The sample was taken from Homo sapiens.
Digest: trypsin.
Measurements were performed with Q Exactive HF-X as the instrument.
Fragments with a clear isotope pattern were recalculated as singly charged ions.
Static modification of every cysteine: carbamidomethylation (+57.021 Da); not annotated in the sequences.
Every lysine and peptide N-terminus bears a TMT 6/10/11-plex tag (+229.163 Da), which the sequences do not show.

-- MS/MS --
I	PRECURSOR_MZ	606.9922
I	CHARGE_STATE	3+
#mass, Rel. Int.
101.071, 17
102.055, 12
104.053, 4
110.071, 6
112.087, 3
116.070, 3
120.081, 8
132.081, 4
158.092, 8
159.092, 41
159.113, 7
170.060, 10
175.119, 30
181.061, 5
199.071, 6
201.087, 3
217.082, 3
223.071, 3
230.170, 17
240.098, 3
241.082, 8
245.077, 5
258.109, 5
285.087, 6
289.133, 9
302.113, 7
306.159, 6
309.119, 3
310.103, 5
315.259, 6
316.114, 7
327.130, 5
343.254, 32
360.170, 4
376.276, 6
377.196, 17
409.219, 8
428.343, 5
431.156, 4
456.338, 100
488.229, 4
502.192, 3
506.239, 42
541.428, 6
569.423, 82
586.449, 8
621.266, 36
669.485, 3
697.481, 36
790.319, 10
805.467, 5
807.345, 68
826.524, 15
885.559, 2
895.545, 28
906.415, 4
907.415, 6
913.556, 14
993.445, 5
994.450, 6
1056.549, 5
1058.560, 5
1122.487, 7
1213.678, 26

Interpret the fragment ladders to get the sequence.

The precursor m/z of 606.9922 at charge 3+ translates to a neutral mass of 1817.955 Da.

y series from the C-terminal end, starting value H2O + H+ (19.018):
y1 175.119: +156.101 = R
y2 306.159: +131.040 = M
y3 377.196: +71.037 = A
y4 506.239: +129.043 = E
y5 621.266: +115.027 = D
y6 807.345: +186.079 = W
y7 906.415: +99.070 = V
y8 993.445: +87.030 = S
y9 1122.487: +129.042 = E
Last y -> MH+ (whole peptide): 696.48 = a gap (residues unknown)

Series: b; read from: N-terminus; start: a proton (1.007):
b1 343.254: +342.247 = L/I with the terminal +229.16
b2 456.338: +113.084 = L/I
b3 569.423: +113.085 = L/I
b4 697.481: +128.058 = Q
b5 826.524: +129.043 = E
b6 913.556: +87.032 = S

With a calculated mass of 1817.955 Da, LLIQESVWDEAMR is the matched peptide. Note that the steps do not separate L from I.

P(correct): 99%
Identified fragments:
101.071 immonium Q
102.055 immonium E
104.053 immonium M
112.087 immonium R-NH3
158.092 y_1-NH3
159.092 immonium W
175.119 y_1
199.071 int. ES-H2O
201.087 int. EA
217.082 int. ES
230.170 whole tag
240.098 int. QE-H2O
245.077 int. DE
258.109 int. QE
289.133 y_2-NH3
302.113 int. WD
306.159 y_2
315.259 a_1
316.114 int. DEA
343.254 b_1
360.170 y_3-NH3
377.196 y_3
428.343 a_2
431.156 int. WDE
456.338 b_2
488.229 y_4-H2O
502.192 int. WDEA
506.239 y_4
541.428 a_3
569.423 b_3
621.266 y_5
669.485 a_4
697.481 b_4
790.319 y_6-NH3
807.345 y_6
826.524 b_5
885.559 a_6
895.545 b_6-H2O
906.415 y_7
913.556 b_6
993.445 y_8
1122.487 y_9